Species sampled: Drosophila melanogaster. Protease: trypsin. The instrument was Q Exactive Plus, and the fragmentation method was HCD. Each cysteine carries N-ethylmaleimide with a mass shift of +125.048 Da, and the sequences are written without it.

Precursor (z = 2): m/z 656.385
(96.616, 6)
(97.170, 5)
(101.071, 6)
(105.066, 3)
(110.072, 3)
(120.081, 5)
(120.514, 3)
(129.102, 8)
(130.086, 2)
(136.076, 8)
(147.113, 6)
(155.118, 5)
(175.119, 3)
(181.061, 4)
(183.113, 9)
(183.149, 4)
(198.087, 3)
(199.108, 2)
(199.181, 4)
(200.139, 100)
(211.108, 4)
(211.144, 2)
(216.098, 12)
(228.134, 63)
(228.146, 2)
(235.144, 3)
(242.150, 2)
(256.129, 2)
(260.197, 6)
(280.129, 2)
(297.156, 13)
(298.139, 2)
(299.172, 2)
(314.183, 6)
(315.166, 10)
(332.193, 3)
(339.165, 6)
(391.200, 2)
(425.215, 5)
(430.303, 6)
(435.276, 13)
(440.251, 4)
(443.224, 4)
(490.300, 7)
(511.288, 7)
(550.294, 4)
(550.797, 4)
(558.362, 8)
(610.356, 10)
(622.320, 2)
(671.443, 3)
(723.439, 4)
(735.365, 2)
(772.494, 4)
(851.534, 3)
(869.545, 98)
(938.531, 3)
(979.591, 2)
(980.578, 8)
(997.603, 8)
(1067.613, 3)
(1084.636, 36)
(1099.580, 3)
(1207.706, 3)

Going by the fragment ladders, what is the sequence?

With m/z 656.385 and charge 2+, the precursor has a neutral mass of 1310.755 Da.

In the y series, reading runs from the C-terminus and begins at water plus a proton (19.018):
y1 147.113: +128.095 = K
y2 260.197: +113.084 = L/I
y4 430.303: +170.106 = a gap, perhaps A + V, or G + L/I
y5 558.362: +128.059 = Q
y6 671.443: +113.081 = L/I
y7 772.494: +101.051 = T
y8 869.545: +97.051 = P
y9 997.603: +128.058 = Q
y10 1084.636: +87.033 = S
From: last y ion; to: whole peptide (MH+); difference: 227.13 = a gap, perhaps A + R, or L/I + N, or Q + V

b fragments, read from the N-terminus, starting with one proton (1.007):
b2 228.134: +227.127 = a gap, perhaps A + R, or L/I + N, or Q + V
b3 315.166: +87.032 = S
b4 443.224: +128.058 = Q

These singly charged ions give only part of the sequence: [gap 227.127]SQPTLQ[gap 170.106]LK. L is written for L/I.

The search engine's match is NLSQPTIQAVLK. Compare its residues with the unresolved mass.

227.127: NL, 227.127 by calculation
170.106: AV, 170.106 by calculation
Peptide mass: 1310.756 Da (calculated).

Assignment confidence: almost certain, 99%
Peak labels: 101.071 = Imm-Q, 129.102 = y1-H2O, 130.086 = y1-NH3, 147.113 = y1, 198.087 = int SQ-H2O, 199.108 = int PT, 200.139 = a2, 211.108 = b2-NH3, 216.098 = int SQ, 228.134 = b2, 242.150 = int IQ, 260.197 = y2, 297.156 = b3-H2O, 298.139 = b3-NH3, 299.172 = int QAV, 315.166 = b3, 425.215 = b4-H2O, 430.303 = y4, 435.276 = y8++, 440.251 = int QPTI, 443.224 = b4, 490.300 = y9-H2O++, 511.288 = int PTIQA, 558.362 = y5, 610.356 = int PTIQAV, 671.443 = y6, 772.494 = y7, 851.534 = y8-H2O, 869.545 = y8, 979.591 = y9-H2O, 980.578 = y9-NH3, 997.603 = y9, 1067.613 = y10-NH3, 1084.636 = y10